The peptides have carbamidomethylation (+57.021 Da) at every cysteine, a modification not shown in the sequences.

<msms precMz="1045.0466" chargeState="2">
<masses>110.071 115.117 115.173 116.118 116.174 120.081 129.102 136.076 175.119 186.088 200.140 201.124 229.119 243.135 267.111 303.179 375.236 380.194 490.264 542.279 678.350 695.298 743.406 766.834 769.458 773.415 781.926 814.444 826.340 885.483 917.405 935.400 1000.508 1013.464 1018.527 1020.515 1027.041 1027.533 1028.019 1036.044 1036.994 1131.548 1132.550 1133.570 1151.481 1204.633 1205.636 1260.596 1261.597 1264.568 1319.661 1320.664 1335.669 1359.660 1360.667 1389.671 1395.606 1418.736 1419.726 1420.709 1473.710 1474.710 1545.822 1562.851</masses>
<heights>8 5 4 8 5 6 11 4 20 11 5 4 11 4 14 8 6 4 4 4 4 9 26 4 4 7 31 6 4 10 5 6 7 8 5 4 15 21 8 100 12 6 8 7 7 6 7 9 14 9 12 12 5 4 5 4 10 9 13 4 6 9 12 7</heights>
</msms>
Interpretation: VELEAKVDALN[Deamidated]DEINFLR
Conf.: less likely, 20%
Close rivals: VELEAKVDALNDEIN[Deamidated]FLR [less likely, 15%]; other [more likely than not, 65%]
Localization is not certain.
Annotated peaks (first sequence): [(1036.04, "prec-H2O^2+"), (175.12, "y1"), (1419.73, "y12"), (1320.66, "y11"), (229.12, "b2"), (1205.64, "y10"), (120.08, "imm F"), (201.12, "a2"), (542.28, "b5"), (769.46, "b7")]

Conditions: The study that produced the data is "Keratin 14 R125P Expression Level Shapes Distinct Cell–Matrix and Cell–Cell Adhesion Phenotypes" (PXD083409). Material from Homo sapiens was analysed. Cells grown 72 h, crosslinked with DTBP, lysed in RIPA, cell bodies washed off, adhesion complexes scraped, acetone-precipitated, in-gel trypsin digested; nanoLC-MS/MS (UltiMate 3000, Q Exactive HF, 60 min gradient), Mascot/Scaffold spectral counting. The enzyme used for digestion was trypsin. Instrument = Q Exactive HF.